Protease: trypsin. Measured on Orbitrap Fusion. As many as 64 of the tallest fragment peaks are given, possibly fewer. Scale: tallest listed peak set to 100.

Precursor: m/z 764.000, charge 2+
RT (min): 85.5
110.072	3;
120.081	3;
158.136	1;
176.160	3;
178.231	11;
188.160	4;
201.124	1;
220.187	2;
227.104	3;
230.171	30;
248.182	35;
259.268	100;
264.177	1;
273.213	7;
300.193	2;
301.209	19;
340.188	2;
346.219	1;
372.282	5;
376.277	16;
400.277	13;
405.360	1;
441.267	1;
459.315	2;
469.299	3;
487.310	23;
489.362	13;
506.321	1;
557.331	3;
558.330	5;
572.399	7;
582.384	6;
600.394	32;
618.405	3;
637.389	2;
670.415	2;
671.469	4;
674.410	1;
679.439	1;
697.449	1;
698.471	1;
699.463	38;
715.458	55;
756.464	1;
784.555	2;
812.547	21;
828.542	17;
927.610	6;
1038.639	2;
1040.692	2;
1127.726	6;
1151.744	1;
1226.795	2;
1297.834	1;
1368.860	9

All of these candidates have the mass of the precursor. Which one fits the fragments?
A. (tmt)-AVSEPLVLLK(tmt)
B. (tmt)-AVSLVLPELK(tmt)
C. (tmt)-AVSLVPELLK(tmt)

Answer: B
Matched ions (b and y): 10 for A, 16 for B and 14 for C.

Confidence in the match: firm, 99%
Explained peaks:
m/z 201.124: int. SL
m/z 227.104: int. PE
m/z 230.171: whole tag
m/z 273.213: a(1)
m/z 300.193: int. VSL
m/z 301.209: b(1)
m/z 340.188: int. LPE
m/z 372.282: a(2)
m/z 376.277: y(1)
m/z 400.277: b(2)
m/z 459.315: a(3)
m/z 469.299: b(3)-H2O
m/z 487.310: b(3)
m/z 489.362: y(2)
m/z 572.399: a(4)
m/z 582.384: b(4)-H2O
m/z 600.394: b(4)
m/z 618.405: y(3)
m/z 671.469: a(5)
m/z 697.449: y(4)-H2O
m/z 699.463: b(5)
m/z 715.458: y(4)
m/z 784.555: a(6)
m/z 812.547: b(6)
m/z 828.542: y(5)
m/z 927.610: y(6)
m/z 1038.639: b(8)
m/z 1040.692: y(7)
m/z 1127.726: y(8)
m/z 1226.795: y(9)